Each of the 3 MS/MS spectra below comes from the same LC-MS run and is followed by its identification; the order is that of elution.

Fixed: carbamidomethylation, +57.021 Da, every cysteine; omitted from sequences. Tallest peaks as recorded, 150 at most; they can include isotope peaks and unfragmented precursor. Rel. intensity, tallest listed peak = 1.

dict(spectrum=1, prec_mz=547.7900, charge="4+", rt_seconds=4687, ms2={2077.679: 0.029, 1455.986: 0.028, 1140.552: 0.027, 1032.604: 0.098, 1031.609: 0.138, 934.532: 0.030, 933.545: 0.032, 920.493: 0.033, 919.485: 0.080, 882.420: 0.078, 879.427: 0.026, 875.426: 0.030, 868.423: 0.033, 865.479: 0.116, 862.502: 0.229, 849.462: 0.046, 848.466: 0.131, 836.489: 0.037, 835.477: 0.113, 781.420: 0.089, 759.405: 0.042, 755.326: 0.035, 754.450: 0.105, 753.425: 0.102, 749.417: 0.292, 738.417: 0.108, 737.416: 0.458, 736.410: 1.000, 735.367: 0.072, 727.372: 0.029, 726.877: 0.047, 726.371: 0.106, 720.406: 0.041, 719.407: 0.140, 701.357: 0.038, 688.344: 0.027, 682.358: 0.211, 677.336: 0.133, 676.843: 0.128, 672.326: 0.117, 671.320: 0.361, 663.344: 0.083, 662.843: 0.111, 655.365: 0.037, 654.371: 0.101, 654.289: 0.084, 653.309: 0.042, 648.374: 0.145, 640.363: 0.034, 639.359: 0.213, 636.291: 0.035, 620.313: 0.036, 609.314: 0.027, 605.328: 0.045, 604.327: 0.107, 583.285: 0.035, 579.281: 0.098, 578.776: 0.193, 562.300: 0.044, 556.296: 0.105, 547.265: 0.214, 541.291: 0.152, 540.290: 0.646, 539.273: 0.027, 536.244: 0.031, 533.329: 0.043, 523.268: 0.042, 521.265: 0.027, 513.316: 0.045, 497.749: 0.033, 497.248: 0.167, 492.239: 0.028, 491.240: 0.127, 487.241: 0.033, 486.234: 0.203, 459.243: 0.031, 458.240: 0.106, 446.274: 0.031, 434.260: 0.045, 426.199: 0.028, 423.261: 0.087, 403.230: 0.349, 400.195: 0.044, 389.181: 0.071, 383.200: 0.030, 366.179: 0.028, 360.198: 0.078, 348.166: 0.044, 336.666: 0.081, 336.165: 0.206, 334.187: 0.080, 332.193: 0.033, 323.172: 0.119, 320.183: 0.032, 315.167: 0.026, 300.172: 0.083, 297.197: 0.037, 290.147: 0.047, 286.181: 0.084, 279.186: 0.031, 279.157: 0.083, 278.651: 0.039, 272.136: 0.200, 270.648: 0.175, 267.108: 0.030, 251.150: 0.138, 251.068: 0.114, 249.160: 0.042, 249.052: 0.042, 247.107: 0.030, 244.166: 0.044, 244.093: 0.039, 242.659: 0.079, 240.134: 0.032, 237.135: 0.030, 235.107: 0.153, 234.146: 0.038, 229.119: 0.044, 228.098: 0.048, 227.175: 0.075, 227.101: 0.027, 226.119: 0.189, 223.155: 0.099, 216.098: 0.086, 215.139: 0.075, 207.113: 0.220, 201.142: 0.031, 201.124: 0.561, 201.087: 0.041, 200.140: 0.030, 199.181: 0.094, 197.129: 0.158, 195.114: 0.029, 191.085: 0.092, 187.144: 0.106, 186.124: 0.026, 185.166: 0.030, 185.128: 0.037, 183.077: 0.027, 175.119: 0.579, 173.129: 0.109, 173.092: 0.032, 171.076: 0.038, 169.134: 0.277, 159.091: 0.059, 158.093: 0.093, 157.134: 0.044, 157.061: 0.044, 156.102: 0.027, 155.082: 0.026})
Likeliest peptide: DQRRDPPQYPVVPVHLDR as its M+1 isotope
Confidence: very likely
Competing matches: none
Chemical formula: C96H151N31O28
Measured neutral mass: 2187.131 Da (M+1 peak)
Residues the ladder does not order: D1-Q2, P6-Q8, P10-V11
Assigned peaks: 158.093 y1-NH3 | 169.134 internal PV-CO | 175.119 y1 | 195.114 internal PP | 197.129 internal PV | 201.124 internal LD-CO | 216.098 a2 | 223.155 internal HL-CO | 226.119 internal PQ | 229.119 internal LD | 237.135 internal VH | 244.093 b2 | 251.150 internal HL | 270.648 y4++ | 272.136 y2-H2O | 278.651 b4++ | 290.147 y2 | 320.183 y5++ | 323.172 internal PPQ | 334.187 internal PVH | 336.165 b5++ | 336.666 b5++ iso1 | 360.198 y6-NH3++ | 366.179 internal HLD | 389.181 internal PQY | 400.195 b3 | 403.230 y3 | 486.234 internal PPQY | 487.241 internal PPQY iso1 | 497.248 b8++ | 497.749 b8++ iso1 | 523.268 y4-NH3 | 539.273 b4-NH3 | 540.290 y4 | 541.291 y4 iso1 | 556.296 b4 | 562.300 internal PVHLD | 578.776 b9++ | 579.281 b9++ iso1 | 583.285 internal PPQYP | 639.359 y5 | 640.363 y5 iso1 | 653.309 b5-H2O | 671.320 b5 | 672.326 b5 iso1 | 676.843 b11++ | 682.358 internal PPQYPV | 726.371 b12++ | 726.877 b12++ iso1 | 727.372 b12++ iso2 | 736.410 y6 | 737.416 y6 iso1 | 738.417 y6 iso2 | 835.477 y7 | 1031.609 y9 | 1032.604 y9 iso1

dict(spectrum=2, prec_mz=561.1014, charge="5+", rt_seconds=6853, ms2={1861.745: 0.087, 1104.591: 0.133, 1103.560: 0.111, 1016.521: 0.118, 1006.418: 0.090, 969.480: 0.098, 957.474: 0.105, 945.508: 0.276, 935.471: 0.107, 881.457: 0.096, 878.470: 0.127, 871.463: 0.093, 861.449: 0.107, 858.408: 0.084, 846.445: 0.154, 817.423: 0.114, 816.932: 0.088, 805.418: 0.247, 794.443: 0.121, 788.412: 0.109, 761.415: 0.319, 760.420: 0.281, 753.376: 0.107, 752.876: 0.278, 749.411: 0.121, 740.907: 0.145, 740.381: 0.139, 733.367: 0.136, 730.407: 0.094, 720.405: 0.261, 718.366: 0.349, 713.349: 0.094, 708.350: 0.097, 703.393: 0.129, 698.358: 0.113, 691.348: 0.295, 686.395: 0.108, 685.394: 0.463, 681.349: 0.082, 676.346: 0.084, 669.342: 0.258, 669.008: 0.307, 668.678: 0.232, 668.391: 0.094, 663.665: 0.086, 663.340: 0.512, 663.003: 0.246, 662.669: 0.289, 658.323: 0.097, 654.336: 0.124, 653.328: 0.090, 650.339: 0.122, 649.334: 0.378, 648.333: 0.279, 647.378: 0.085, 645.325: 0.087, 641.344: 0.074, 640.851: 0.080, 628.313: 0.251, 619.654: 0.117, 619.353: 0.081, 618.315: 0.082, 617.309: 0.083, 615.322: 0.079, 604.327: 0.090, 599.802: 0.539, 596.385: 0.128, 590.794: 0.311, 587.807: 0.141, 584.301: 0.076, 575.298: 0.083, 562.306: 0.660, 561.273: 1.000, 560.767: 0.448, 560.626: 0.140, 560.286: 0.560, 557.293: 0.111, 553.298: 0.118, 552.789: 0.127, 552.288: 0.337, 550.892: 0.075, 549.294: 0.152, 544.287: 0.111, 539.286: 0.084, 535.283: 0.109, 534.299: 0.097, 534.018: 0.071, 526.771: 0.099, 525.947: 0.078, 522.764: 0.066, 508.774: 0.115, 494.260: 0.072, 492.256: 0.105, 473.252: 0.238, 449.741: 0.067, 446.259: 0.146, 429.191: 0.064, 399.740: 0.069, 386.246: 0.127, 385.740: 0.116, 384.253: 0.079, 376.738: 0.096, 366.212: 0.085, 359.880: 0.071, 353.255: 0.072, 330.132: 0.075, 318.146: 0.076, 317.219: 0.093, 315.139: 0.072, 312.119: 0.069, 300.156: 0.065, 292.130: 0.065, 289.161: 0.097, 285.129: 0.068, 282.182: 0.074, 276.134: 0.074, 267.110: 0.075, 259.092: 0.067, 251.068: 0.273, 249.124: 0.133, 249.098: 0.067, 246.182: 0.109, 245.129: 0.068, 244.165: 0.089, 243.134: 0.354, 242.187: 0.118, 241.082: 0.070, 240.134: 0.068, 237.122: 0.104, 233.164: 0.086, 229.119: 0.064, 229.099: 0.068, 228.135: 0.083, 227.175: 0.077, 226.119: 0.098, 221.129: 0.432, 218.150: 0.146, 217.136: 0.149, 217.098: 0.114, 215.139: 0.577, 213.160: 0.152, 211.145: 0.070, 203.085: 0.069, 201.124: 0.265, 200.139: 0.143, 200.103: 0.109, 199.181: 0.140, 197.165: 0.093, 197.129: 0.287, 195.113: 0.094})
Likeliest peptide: KKLEGELEELKAQMASAGQGKEEAVK
Confidence: near certain
Competing matches: none
Chemical formula: C119H205N33O42S
Error: +2.3 ppm
Measured neutral mass: 2800.471 Da
Residues the ladder does not order: K1-E6, E8-L10, A12-Q13, G18-Q19, V25-K26
Assigned peaks: 246.182 y2 | 300.156 internal LEG | 312.119 internal EEA-H2O | 317.219 y3 | 330.132 internal EEA | 353.255 b3-NH3 | 399.740 b7++ | 446.259 y4 | 473.252 y9++ | 508.774 y10++ | 552.288 y11++ | 552.789 y11++ iso1 | 557.293 y5-H2O | 575.298 y5 | 587.807 y12++ | 619.654 b17+++ | 640.851 b11-NH3++ | 653.328 y13++ | 668.678 y19+++ | 669.008 y19+++ iso1 | 669.342 y19+++ iso2 | 681.349 b19+++ | 685.394 b6 | 686.395 b6 iso1 | 703.393 y6 | 708.350 y14-H2O++ | 752.876 y15++ | 753.376 y15++ iso1 | 760.420 y7 | 816.932 y16++ | 871.463 y8-NH3 | 945.508 y9 | 1016.521 y10 | 1103.560 y11

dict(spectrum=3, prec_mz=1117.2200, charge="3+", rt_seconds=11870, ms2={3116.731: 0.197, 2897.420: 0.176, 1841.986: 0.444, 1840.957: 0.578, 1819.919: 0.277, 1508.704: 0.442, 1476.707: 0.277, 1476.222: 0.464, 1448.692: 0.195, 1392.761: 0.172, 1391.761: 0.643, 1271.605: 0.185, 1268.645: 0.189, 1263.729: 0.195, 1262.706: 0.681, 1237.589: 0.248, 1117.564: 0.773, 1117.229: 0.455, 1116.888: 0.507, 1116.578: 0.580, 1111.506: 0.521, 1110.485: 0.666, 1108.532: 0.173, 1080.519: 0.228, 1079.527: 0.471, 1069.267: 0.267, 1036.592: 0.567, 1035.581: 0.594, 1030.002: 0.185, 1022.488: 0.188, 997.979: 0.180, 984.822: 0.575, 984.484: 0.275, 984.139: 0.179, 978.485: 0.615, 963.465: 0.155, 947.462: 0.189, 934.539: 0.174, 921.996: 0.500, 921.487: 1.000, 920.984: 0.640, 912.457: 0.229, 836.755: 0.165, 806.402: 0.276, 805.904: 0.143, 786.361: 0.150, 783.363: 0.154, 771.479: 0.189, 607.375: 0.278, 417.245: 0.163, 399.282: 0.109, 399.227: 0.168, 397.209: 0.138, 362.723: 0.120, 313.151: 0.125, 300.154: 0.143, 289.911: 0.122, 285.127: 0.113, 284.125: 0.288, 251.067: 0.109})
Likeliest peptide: VLADPSDDTKGFFDPNTHENLTYLQLLER as its M+1 isotope
Confidence: very likely
Competing matches: none
Chemical formula: C149H226N38O50
Measured neutral mass: 3348.638 Da (M+1 peak)
Residues the ladder does not order: V1-A3, P5-D8, T9-F13, P15-H18, N20-L21, L24-L26, L27-R29
Assigned peaks: 284.125 internal ADP | 285.127 internal ADP iso1 | 300.154 internal LAD | 313.151 internal PNT | 397.209 internal LADP | 399.227 b4 | 417.245 y3 | 771.479 y6 | 912.457 y15-NH3++ | 920.984 y15++ | 921.487 y15++ iso1 | 921.996 y15++ iso2 | 934.539 y7 | 978.485 y16++ | 1022.488 y26+++ | 1035.581 y8 | 1036.592 y8 iso1 | 1116.888 precursor+++ | 1117.229 precursor+++ iso1 | 1117.564 precursor+++ iso2 | 1262.706 y10 | 1268.645 y21++ | 1391.761 y11 | 1392.761 y11 iso1 | 1508.704 b14 | 1840.957 y15

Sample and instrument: The sample is from Homo sapiens. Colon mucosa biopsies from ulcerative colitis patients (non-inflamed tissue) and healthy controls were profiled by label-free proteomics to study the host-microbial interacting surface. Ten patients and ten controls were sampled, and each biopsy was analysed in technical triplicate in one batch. Conditions of this sample: material: colon mucosa biopsy (sigmoid); clinical group: ulcerative colitis (non-inflamed tissue); method: nanoLC C18, Q Exactive Plus, positive DDA, label-free. Digested with trypsin. Fragmented by HCD.